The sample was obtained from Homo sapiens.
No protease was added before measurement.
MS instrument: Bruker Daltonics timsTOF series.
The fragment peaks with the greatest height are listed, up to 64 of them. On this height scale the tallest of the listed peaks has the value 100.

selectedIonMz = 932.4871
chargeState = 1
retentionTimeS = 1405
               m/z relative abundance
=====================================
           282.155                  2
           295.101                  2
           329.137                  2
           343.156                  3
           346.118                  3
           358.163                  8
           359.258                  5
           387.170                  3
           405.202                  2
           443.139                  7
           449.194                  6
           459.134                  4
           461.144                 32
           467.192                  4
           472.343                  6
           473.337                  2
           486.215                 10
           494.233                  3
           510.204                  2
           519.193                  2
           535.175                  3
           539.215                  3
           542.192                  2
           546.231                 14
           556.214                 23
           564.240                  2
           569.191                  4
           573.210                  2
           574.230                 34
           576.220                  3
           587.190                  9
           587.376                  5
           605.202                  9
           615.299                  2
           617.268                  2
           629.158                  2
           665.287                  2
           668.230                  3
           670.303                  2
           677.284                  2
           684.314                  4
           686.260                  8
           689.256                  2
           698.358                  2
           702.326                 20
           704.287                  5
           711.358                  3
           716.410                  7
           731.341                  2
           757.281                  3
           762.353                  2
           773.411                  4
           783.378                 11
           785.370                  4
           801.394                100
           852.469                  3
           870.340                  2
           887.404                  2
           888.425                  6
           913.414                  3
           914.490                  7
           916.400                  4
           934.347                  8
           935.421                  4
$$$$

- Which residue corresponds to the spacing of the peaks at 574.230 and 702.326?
  The gap is 128.096, which matches lysine (K), residue mass 128.095.

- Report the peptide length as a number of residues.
  Number of residues: 8.

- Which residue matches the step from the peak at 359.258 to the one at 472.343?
  The distance between the peaks is 113.085, which fits the residue mass of leucine or isoleucine (L/I), 113.084.

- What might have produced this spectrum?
  SEEDLKVL (high)

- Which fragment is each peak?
  801.394 b7, 574.230 b5, 461.144 b4, 556.214 b5-H2O, 702.326 b6, 546.231 a5, 783.378 b7-H2O, 443.139 b4-H2O, 716.410 y6, 914.490 precursor-H2O, 472.343 y4, 587.376 y5, 359.258 y3, 684.314 b6-H2O, 346.118 b3